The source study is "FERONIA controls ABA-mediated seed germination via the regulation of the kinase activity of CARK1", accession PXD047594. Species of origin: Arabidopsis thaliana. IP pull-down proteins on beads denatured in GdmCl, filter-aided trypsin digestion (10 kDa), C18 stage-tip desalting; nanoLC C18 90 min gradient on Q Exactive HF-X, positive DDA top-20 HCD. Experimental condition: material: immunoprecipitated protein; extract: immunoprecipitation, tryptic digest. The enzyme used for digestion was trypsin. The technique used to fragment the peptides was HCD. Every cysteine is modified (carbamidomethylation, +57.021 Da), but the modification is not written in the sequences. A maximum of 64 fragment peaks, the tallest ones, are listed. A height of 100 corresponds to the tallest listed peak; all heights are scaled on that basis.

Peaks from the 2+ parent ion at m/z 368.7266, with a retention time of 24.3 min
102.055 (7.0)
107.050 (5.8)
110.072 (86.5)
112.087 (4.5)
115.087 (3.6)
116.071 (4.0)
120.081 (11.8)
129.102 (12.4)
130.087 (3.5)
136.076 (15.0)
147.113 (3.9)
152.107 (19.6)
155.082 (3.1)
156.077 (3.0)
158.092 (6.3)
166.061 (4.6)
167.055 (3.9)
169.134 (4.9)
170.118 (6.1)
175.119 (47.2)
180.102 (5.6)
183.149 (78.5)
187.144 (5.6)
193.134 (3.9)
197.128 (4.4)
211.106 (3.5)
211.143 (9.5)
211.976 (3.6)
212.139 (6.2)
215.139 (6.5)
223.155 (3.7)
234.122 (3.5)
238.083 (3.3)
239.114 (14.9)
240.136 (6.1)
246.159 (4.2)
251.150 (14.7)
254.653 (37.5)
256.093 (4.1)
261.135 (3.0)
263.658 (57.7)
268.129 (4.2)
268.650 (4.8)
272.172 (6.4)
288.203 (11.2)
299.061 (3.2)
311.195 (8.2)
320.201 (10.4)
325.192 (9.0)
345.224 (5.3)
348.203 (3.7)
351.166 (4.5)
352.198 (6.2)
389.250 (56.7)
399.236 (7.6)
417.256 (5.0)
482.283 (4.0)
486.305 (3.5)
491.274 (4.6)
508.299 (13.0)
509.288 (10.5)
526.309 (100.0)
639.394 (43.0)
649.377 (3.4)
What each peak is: {"y1 +K": 147.11, "y4 +GKG": 389.25, "y5 +H": 526.31, "y5²⁺": 263.66, "b2 +LP": 211.14, "b3 +H": 348.20, "y1-H2O": 129.10, "y1-NH3": 130.09, "y5-NH3": 509.29, "b2-H2O": 193.13, "a2": 183.15, "imm. H": 110.07}
Ranking:
- LPHGKGK	very low, 35%
Measured neutral mass: 735.439 Da